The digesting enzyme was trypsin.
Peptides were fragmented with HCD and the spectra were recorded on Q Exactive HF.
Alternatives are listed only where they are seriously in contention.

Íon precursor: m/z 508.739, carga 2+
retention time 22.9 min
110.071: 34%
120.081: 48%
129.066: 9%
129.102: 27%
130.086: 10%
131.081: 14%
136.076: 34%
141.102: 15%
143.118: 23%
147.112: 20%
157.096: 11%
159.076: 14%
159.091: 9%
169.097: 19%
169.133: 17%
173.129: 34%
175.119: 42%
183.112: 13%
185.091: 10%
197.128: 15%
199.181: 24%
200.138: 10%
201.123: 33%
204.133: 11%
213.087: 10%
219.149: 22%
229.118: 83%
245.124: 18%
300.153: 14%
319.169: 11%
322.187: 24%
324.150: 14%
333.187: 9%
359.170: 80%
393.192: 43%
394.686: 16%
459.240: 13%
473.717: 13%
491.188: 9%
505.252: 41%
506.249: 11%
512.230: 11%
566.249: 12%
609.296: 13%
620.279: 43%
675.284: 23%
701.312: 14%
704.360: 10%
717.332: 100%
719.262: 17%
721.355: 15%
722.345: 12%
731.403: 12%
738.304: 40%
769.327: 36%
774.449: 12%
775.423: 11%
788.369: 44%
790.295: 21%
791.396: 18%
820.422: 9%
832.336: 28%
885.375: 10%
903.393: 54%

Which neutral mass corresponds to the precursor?
Computed: 1015.463 Da. Method: (m/z − 1.00728) × 2.

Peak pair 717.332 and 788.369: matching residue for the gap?
The gap amounts to 71.037; the matching residue is alanine (A) at residue mass 71.037.

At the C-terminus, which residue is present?
Residue: arginine (R).

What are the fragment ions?
| m/z | ion |
|---|---|
| 717.332 | y6 |
| 229.118 | b2 |
| 359.170 | y6^2 |
| 903.393 | y8 |
| 788.369 | y7 |
| 620.279 | y5 |
| 175.119 | y1 |
| 505.252 | y4 |
| 201.123 | a2 |
| 394.686 | y7^2 |
| 300.153 | b3 |
| 512.230 | b5 |
| 319.169 | y3 |
| 159.091 | immonium W |

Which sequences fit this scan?
1. LDAPDWSGR (90%)

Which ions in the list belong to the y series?
y1, y3, y4, y5, y6, y7 and y8.

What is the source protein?
Adaptin ear-binding coat-associated protein 1 (necap1, A0A2U9CX55), residues 51 to 59 (shared; other genes: 1).